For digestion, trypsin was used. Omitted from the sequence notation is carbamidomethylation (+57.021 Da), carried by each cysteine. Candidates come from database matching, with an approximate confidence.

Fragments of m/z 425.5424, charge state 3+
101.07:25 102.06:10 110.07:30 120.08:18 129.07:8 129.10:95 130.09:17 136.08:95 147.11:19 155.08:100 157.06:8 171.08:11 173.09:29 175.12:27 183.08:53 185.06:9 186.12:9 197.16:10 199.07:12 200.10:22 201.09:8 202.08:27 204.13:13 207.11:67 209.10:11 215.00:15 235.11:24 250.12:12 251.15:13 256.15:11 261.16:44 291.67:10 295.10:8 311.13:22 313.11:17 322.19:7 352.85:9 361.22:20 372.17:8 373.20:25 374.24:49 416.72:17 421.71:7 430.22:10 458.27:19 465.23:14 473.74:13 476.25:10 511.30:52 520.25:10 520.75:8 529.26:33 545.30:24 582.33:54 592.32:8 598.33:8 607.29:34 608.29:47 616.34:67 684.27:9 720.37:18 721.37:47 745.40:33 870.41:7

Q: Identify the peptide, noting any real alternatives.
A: EAQSNYAHLGGK (confidence 99%)

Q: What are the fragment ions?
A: 101.07: immonium Q; 102.06: a1; 110.07: immonium H; 129.10: y1-H2O; 130.09: y1-NH3; 136.08: immonium Y; 147.11: y1; 173.09: a2; 183.08: b2-H2O; 186.12: y2-H2O; 200.10: internal-AQ; 201.09: b2; 202.08: internal-SN; 204.13: y2; 207.11: internal-YA-CO; 209.10: internal-AH; 235.11: internal-YA; 251.15: internal-HL; 256.15: y5++; 261.16: y3; 291.67: y6++; 311.13: b3-H2O; 322.19: internal-AHL; 372.17: internal-YAH; 373.20: y7++; 374.24: y4; 421.71: y8-NH3++; 430.22: y8++; 465.23: y9-NH3++; 473.74: y9++; 511.30: y5; 529.26: y10-NH3++; 582.33: y6; 745.40: y7